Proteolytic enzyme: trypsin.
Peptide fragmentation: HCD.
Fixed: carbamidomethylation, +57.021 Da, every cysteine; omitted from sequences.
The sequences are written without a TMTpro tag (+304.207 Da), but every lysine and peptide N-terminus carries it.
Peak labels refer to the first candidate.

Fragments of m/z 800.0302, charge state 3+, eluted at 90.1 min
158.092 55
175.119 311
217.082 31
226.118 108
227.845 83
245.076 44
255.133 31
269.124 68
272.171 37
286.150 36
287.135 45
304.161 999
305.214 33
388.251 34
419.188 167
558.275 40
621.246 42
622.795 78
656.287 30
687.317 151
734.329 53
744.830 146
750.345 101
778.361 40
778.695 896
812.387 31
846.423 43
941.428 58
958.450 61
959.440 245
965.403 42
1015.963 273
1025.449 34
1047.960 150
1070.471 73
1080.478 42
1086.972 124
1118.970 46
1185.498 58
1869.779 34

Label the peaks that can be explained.
304.161 y2 | 778.695 precursor-CH4SO³⁺ | 175.119 y1 | 959.440 y8 | 419.188 y3 | 687.317 y11²⁺ | 1047.960 b15²⁺ | 744.830 y12²⁺ | 226.118 internal PQ | 622.795 y10²⁺ | 941.428 y8-H2O | 158.092 y1-NH3 | 734.329 y6 | 287.135 y2-NH3 | 245.076 internal DE | 846.423 b5-CH4SO | 621.246 y5 | 965.403 y16-NH3²⁺ | 558.275 y9²⁺ | 286.150 y2-H2O | 1025.449 b6 | 305.214 whole tag | 217.082 internal TD | 656.287 internal PQLSDD

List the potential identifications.
M[Oxidation]QNTDDEERPQLSDDER
Assignment confidence: very strong